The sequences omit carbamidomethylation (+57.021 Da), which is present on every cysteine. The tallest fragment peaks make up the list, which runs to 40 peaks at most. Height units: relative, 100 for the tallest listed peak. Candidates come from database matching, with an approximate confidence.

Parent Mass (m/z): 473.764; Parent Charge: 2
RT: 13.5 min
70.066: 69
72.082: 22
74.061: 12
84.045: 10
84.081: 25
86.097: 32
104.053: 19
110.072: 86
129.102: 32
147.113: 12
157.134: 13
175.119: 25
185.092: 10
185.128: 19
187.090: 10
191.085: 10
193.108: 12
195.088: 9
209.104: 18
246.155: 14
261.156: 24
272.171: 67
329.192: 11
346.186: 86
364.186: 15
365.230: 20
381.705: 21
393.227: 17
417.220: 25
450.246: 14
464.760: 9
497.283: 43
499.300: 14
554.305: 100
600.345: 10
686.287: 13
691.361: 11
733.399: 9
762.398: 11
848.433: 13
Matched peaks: y_1 +R (175.119); y_3 +PG (329.192); y_5 +PA (497.283); y_6 +G (554.305); y_7 +H (691.361); y_7(2+) (346.186); y_8 +A (762.398); y_8(2+) (381.705); y_9(2+) +A (417.220); b_2 +LA (185.128); b_4 +AH (393.227); b_5 +G (450.246); a_2 (157.134); a_4 (365.230); p-18(2+) (464.760); internal HG (195.088); internal AH (209.104); imm. P (70.066); imm. L/I (86.097); imm. H (110.072)
Proposed peptide: LAAHGPAPGR
Estimated probability: 99%
Molecular formula: C41H67N15O11
Share of listed intensity explained: 64%
Measured neutral mass: 945.513 Da

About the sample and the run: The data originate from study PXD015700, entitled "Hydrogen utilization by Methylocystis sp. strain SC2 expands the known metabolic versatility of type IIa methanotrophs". The sample derives from Methylocystis hydrogenophila. Experimental condition: strain: SC2; material: cells. The proteins underwent trypsin digestion. MS instrument: Q Exactive.